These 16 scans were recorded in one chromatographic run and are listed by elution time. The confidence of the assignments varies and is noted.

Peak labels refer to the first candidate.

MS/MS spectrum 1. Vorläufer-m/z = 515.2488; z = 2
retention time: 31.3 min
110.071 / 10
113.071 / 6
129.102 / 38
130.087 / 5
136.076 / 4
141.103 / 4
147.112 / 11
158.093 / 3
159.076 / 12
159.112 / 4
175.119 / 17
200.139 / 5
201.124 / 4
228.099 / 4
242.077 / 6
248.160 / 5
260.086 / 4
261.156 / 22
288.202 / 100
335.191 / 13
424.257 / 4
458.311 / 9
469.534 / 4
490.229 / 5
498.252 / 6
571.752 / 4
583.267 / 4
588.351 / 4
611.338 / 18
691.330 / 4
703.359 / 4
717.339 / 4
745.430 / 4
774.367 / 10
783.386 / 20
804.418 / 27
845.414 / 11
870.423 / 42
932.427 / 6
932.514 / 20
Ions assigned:
- y1-H2O, 129.102
- y1-NH3, 130.087
- immonium Y, 136.076
- y1, 147.112
- b2, 159.076
- b3-H2O, 228.099
- internal SGD-H2O, 242.077
- y2, 248.160
- internal SGD, 260.086
- y3, 335.191
- y4, 498.252
- y5, 611.338
- y7, 783.386
- y8, 870.423
Top candidate: ASSGDLYSTK picked at isotope +1
Conf.: 99%
PTMs: none | Monoisotopic mass: 1027.4822 Da | Matched intensity: 39%

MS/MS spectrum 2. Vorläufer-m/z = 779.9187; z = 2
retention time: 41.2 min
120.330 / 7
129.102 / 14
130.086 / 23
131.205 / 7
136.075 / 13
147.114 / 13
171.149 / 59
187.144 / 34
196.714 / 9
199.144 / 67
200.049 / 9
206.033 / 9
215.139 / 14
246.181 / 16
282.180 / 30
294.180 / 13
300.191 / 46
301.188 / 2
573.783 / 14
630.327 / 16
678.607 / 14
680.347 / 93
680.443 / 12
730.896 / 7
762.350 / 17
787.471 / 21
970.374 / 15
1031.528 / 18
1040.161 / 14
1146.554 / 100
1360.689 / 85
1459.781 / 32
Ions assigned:
- y1-H2O, 129.102
- y1-NH3, 130.086
- y1, 147.114
- a2, 171.149
- internal TI-CO, 187.144
- b2, 199.144
- internal TI, 215.139
- y2, 246.181
- b3-H2O, 282.180
- b3, 300.191
- y10++, 573.783
- y11++, 630.327
- y7, 787.471
- y9, 1031.528
- y10, 1146.554
- y12, 1360.689
- y13, 1459.781
Top candidate: VVTIDEN[Deamidated]GKEQVVK
Conf.: 95%
PTMs: deamidation on N7 | Monoisotopic mass: 1557.8250 Da | Matched intensity: 71%

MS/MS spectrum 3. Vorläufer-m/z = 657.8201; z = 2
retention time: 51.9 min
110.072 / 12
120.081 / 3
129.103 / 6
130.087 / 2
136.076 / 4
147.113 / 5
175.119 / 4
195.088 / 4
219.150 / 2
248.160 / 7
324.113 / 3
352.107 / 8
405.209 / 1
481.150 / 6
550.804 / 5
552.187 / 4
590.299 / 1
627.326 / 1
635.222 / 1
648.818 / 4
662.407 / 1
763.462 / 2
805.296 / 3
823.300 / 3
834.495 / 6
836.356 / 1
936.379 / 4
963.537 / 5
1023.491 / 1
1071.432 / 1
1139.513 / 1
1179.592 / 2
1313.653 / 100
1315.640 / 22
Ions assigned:
- immonium H, 110.072
- y1-H2O, 129.103
- y1-NH3, 130.087
- y1, 147.113
- y2, 248.160
- a3, 324.113
- b3, 352.107
- b4, 481.150
- y10++, 550.804
- b5, 552.187
- b6-H2O, 635.222
- parent-H2O++, 648.818
- y6, 662.407
- y7, 763.462
- b8-H2O, 823.300
- y8, 834.495
- b9-H2O, 936.379
- y9, 963.537
Top candidate: C[Pyro-carbamidomethyl]AHEATTSLLTK
Conf.: 75%

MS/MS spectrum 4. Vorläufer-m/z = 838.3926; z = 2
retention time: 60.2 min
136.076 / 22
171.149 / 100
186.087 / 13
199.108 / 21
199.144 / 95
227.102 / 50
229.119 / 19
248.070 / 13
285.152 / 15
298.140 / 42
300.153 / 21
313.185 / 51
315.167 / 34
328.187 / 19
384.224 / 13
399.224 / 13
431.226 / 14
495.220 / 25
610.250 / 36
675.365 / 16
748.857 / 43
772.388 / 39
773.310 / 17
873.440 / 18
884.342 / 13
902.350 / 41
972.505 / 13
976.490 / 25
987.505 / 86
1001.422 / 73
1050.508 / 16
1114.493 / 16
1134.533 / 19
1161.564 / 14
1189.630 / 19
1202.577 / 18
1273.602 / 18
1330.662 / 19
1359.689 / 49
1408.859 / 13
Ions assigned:
- immonium Y, 136.076
- a2, 171.149
- b2, 199.144
- internal VE, 229.119
- internal VEA, 300.153
- b3, 328.187
- b4, 399.224
- y4-CH4SO, 431.226
- y4, 495.220
- y5, 610.250
- b6, 675.365
- y6, 773.310
- y7-H2O, 884.342
- y7, 902.350
- y8, 1001.422
- y9-CH4SO, 1050.508
- y9, 1114.493
Top candidate: VVEAYLVEYN[Deamidated]NM[Oxidation]SK
Conf.: 95%
PTMs: deamidation on N10 and oxidation on M12 | Monoisotopic mass: 1674.7811 Da | Matched intensity: 46%

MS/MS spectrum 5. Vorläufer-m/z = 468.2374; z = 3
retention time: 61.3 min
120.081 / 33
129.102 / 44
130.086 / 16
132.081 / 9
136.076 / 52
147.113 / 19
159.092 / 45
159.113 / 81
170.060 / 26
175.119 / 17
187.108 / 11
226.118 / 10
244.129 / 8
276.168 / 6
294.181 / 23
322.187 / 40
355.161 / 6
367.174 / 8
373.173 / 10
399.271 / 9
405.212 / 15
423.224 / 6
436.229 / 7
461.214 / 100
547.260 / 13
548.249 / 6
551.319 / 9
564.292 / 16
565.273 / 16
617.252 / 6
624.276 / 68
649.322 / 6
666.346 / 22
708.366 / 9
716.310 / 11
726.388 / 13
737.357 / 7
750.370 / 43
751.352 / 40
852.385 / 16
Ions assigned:
- immonium F, 120.081
- y1-H2O, 129.102
- y1-NH3, 130.086
- immonium Y, 136.076
- y1, 147.113
- internal DK, 244.129
- y2-H2O, 276.168
- y2, 294.181
- internal DKE-H2O, 355.161
- internal DKE, 373.173
- y3-H2O, 405.212
- y3, 423.224
- b3, 461.214
- y4, 551.319
- b4, 624.276
- y5-NH3, 649.322
- y5, 666.346
- b5, 737.357
- b6, 852.385
Top candidate: [Acetyl]-RFDYIDKEFK
Conf.: 80%

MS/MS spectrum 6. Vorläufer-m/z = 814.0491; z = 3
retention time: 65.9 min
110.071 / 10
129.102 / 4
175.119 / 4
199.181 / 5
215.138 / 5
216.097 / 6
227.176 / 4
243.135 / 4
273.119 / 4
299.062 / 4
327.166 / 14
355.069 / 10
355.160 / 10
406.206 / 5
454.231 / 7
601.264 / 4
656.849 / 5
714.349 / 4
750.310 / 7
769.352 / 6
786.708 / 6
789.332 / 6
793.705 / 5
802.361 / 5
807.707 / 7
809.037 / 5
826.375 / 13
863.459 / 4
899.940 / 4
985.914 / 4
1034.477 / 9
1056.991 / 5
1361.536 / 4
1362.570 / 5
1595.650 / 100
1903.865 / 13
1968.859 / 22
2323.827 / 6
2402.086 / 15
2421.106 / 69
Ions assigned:
- immonium H, 110.071
- y1, 175.119
- internal LL-CO, 199.181
- b2, 216.097
- internal LL, 227.176
- b3, 273.119
- b4-NH3, 355.160
- y4, 406.206
- b5-NH3, 454.231
- b6-NH3, 601.264
- b7-NH3, 714.349
- y7, 769.352
- y15-H2O++, 789.332
- parent-H2O+++, 807.707
- y8, 826.375
- y19++, 1034.477
- y13, 1361.536
- y15, 1595.650
- y18, 1968.859
Top candidate: QSGVVM[Oxidation]LLPHSMEGMGPEHSSGR picked at isotope +1
Conf.: 90%
PTMs: oxidation on M6 | Monoisotopic mass: 2438.1141 Da | Matched intensity: 53%

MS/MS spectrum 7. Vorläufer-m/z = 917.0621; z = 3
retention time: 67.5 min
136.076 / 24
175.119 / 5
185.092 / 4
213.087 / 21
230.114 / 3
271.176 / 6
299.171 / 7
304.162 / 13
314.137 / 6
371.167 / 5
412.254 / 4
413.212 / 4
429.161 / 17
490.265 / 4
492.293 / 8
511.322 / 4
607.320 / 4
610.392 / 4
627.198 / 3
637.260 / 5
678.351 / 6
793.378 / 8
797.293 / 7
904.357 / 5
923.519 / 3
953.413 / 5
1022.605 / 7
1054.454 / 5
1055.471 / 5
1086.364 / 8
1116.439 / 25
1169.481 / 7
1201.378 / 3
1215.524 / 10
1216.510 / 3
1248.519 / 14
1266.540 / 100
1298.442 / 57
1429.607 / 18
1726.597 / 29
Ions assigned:
- y1, 175.119
- a4, 271.176
- b4, 299.171
- y2, 304.162
- internal PDT, 314.137
- b5, 412.254
- internal VQGQ, 413.212
- internal PDTD, 429.161
- b6, 511.322
- b7, 610.392
- y5, 637.260
- y6, 797.293
- b11, 1022.605
- y8, 1086.364
- y9, 1201.378
- y21-H2O++, 1216.510
- y10, 1298.442
- y14, 1726.597
Top candidate: GAGLIVVQGQVPDTDPDC[Carbamidomethyl]EC[Carbamidomethyl]SMDER picked at isotope +1
Conf.: 95%
PTMs: carbamidomethylation on C18 and carbamidomethylation on C20 | Monoisotopic mass: 2747.1837 Da | Matched intensity: 40%

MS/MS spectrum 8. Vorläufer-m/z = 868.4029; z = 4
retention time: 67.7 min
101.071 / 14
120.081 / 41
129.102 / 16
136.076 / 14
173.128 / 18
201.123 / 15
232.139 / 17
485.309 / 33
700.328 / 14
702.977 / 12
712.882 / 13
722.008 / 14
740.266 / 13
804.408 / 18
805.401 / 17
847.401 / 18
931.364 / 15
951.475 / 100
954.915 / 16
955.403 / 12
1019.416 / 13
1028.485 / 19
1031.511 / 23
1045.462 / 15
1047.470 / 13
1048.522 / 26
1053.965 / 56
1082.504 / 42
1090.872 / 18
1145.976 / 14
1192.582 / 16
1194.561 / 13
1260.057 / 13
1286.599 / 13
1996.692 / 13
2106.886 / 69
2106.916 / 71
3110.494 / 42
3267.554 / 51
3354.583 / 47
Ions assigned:
- immonium Q, 101.071
- immonium F, 120.081
- internal LS-CO, 173.128
- internal LS, 201.123
- y2, 232.139
- y6, 700.328
- y19+++, 702.977
- b7, 804.408
- y7, 847.401
- b8, 951.475
- y17++, 954.915
- y9-H2O, 1028.485
- b9-NH3, 1031.511
- y19-NH3++, 1045.462
- b9, 1048.522
- y19++, 1053.965
- y21-H2O++, 1145.976
- y23++, 1260.057
- y19, 2106.916
Top candidate: NHERPAVFPLSN[Deamidated]PTANSEC[Carbamidomethyl]TAEQAFTHTEGR picked at isotope +1
Conf.: 75%
Alternative assignments: NHERPAVFPLSNPTANSEC[Carbamidomethyl]TAEQAFTHTEGR picked at isotope +2 10%
The 1 Da shift has two readings: isotope or deamidation.

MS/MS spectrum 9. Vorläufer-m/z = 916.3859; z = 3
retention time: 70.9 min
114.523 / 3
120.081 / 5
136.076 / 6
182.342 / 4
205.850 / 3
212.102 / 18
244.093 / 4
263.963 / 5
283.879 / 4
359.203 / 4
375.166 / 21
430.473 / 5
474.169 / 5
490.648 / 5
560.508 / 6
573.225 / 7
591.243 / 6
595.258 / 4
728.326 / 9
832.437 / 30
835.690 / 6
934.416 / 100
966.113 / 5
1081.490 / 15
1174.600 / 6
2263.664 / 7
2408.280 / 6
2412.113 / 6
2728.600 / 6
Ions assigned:
- immonium F, 120.081
- immonium Y, 136.076
- internal PN, 212.102
- b3, 244.093
- internal PNY, 375.166
- b5-H2O, 474.169
- b6, 591.243
- y12++, 728.326
- y8, 934.416
- y9, 1081.490
Top candidate: DGAM[Oxidation]TVTDNQN[Deamidated]GAPNYFPNSFC[Carbamidomethyl]GPR
Conf.: 45%
Alternative assignments: DGAM[Oxidation]TVTDN[Deamidated]QNGAPNYFPNSFC[Carbamidomethyl]GPR 10%

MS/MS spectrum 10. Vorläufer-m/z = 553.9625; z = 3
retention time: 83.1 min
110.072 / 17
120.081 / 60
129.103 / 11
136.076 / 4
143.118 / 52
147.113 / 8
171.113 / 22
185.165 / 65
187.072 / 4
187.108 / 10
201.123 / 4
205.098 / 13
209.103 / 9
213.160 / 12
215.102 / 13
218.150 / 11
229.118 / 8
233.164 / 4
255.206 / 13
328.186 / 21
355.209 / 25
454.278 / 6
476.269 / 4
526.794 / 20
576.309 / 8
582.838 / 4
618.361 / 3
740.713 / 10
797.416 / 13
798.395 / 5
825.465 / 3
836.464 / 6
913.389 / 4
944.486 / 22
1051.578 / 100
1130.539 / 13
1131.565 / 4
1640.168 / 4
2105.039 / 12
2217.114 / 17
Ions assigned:
- immonium H, 110.072
- immonium F, 120.081
- y1-H2O, 129.103
- y1, 147.113
- a2, 185.165
- y2-NH3, 201.123
- b2, 213.160
- y2, 218.150
- internal DLV, 328.186
- y3, 355.209
- y4, 454.278
- y7, 797.416
- y8, 944.486
- y10, 1130.539
Top candidate: VIFGLGEFN[Deamidated]DLVHAK
Conf.: 95%
PTMs: deamidation on N9 | Monoisotopic mass: 1658.8668 Da | Matched intensity: 45%

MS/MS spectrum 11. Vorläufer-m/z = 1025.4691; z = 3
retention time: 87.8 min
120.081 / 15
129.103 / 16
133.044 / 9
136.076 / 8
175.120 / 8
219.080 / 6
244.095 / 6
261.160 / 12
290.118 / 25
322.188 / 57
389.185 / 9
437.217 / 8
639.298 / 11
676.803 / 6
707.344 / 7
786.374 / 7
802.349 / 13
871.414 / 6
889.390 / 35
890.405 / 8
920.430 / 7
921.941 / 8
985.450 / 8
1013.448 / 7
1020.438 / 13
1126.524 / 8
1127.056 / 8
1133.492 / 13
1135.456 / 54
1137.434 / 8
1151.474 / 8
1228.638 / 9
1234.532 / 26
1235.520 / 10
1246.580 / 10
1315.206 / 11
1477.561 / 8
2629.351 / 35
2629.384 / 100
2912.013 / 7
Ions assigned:
- immonium F, 120.081
- immonium C(cam), 133.044
- immonium Y, 136.076
- y1, 175.120
- internal MS, 219.080
- internal NE, 244.095
- y2, 322.188
- y3, 437.217
- y5, 639.298
- y6, 802.349
- y7, 889.390
- b9-NH3, 985.450
- y8, 1020.438
- b10, 1133.492
- y9, 1135.456
- y19++, 1151.474
- y10, 1234.532
- b11, 1246.580
Top candidate: LKDAQNTC[Carbamidomethyl]AMLTTFNEVDMSYAMDFR picked at isotope +2
Conf.: 85%
Alternative assignments: LKDAQNTC[Carbamidomethyl]AMLTTFN[Deamidated]EVDMSYAMDFR picked at isotope +1 5%
The 1 Da shift has two readings: isotope or deamidation.
PTMs: carbamidomethylation on C8 | Monoisotopic mass: 3071.3497 Da | Matched intensity: 49%

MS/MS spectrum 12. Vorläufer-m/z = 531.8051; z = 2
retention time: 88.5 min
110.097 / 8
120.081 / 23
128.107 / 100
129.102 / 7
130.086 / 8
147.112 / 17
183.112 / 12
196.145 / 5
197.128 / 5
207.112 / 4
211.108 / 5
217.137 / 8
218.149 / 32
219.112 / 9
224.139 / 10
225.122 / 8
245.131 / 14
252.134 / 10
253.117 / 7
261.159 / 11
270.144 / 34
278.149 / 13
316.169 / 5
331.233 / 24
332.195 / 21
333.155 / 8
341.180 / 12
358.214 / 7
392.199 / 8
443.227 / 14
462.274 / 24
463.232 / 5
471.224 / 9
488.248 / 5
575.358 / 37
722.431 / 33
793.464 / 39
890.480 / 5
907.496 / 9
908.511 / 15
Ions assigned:
- immonium F, 120.081
- a1, 128.107
- y1-H2O, 129.102
- y1-NH3, 130.086
- y1, 147.112
- internal LM-CO, 217.137
- y2, 218.149
- internal AF, 219.112
- internal LM, 245.131
- b2-H2O, 252.134
- b2-NH3, 253.117
- internal FL, 261.159
- b2, 270.144
- internal MIA, 316.169
- y3, 331.233
- internal AFL, 332.195
- internal NAF, 333.155
- b3, 341.180
- internal LMI, 358.214
- internal FLM, 392.199
- y4, 462.274
- b4-NH3, 471.224
- b4, 488.248
- y5, 575.358
- y6, 722.431
- y7, 793.464
- y8-NH3, 890.480
- y8, 907.496
Top candidate: [Acetyl]-LNAFLMIAK
Conf.: 75%

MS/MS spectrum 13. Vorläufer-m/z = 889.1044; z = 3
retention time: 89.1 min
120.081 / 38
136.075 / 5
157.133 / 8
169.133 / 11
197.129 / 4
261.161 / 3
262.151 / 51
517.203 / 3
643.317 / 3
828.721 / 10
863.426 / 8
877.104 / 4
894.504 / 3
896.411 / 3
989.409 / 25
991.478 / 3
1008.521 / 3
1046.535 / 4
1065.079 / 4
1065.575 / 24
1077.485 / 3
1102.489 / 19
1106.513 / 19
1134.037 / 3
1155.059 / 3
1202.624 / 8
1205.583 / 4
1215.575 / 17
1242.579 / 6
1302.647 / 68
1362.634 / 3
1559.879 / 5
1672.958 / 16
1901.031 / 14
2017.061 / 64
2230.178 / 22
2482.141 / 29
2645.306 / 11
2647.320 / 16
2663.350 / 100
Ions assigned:
- immonium F, 120.081
- y11-NH3++, 643.317
- y7, 863.426
- b9, 989.409
- y8, 991.478
- b10, 1102.489
- y9, 1106.513
- y10, 1205.583
- b11, 1215.575
- y11, 1302.647
- b12, 1362.634
Top candidate: TNFASHMAEILFPVDQDQMQTLK picked at isotope +1
Conf.: 90%
PTMs: none | Monoisotopic mass: 2663.2724 Da | Matched intensity: 32%

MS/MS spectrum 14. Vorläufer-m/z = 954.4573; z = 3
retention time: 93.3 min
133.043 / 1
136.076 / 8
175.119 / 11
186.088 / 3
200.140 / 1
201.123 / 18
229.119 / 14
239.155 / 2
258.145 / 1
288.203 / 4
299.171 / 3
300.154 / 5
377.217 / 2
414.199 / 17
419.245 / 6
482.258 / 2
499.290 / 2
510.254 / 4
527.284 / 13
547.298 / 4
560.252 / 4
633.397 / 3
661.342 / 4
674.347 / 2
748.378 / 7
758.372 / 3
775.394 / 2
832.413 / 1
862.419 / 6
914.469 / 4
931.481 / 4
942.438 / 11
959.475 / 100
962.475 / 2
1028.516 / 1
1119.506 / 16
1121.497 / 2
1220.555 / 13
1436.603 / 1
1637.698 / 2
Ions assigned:
- immonium C(cam), 133.043
- immonium Y, 136.076
- y1, 175.119
- internal AN, 186.088
- a2, 201.123
- b2, 229.119
- internal TGV, 258.145
- y2, 288.203
- internal IAN, 299.171
- b3, 300.154
- b4, 414.199
- y3, 419.245
- a5, 499.290
- b5-NH3, 510.254
- b5, 527.284
- y4, 547.298
- y5, 661.342
- b6, 674.347
- y6, 748.378
- b7-NH3, 758.372
- b7, 775.394
- b8, 832.413
- y7, 862.419
- b9-NH3, 914.469
- b9, 931.481
Top candidate: DIANIFTGVLYSNSETC[Carbamidomethyl]P[Oxidation]NSNQMIR picked at isotope +1
Conf.: 90%
PTMs: carbamidomethylation on C17 and oxidation on P18 | Monoisotopic mass: 2859.3167 Da | Matched intensity: 47%

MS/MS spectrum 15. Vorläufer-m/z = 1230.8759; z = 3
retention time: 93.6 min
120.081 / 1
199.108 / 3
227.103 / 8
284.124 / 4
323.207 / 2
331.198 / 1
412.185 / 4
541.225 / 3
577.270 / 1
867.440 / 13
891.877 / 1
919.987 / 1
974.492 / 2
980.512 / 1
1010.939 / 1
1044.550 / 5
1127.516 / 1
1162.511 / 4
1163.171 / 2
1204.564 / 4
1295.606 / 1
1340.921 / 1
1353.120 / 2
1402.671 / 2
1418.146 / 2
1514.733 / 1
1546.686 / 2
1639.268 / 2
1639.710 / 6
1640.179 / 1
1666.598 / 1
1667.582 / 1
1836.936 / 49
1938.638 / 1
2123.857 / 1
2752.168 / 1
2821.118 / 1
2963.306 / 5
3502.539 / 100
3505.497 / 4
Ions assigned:
- immonium F, 120.081
- internal PE-CO, 199.108
- internal PE, 227.103
- b3, 284.124
- internal PPK, 323.207
- internal PEGQE, 541.225
- y7, 867.440
- y16-H2O++, 974.492
- y8, 980.512
- y12, 1514.733
- y15, 1836.936
- y29, 3502.539
Top candidate: DAPEGQEEEDEEMSFEPPKIYEEIPSFDFVR picked at isotope +2
Conf.: 55%

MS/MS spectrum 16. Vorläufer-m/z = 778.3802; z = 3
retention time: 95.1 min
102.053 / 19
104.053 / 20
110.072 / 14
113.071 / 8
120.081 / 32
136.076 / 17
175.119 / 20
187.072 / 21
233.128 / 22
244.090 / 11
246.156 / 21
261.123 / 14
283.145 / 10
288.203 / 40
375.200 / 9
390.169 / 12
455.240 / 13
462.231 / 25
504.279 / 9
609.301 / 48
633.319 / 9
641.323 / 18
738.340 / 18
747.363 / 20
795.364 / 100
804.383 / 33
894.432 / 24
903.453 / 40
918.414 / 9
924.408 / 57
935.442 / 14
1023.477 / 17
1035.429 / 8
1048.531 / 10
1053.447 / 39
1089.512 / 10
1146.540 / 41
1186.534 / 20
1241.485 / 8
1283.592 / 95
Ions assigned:
- immonium F, 120.081
- immonium Y, 136.076
- y1, 175.119
- a2, 283.145
- y2, 288.203
- internal PYE, 390.169
- y4, 504.279
- y5, 633.319
- y6, 747.363
- y7, 894.432
- b8-NH3, 918.414
- b8, 935.442
- y8, 1023.477
- b9, 1048.531
- y9, 1186.534
- y10, 1283.592
Top candidate: YFGPIGWNIPYEFNETDLR picked at isotope +2
Conf.: 99%
PTMs: none | Monoisotopic mass: 2330.1008 Da | Matched intensity: 37%

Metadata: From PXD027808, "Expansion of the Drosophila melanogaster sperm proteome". The sample originates from Drosophila melanogaster. Sperm in LDS buffer with reducing agent, 1D SDS-PAGE, in-gel trypsin digestion; nano C18 EASY-spray column, 120 min acetonitrile gradient; Q Exactive, data-dependent Top 20 MS/MS. The sample: strain: w1118; material: sperm from seminal vesicles; time: 7 days old; medium: cornmeal medium. The proteins were cleaved with trypsin. The data come from Q Exactive.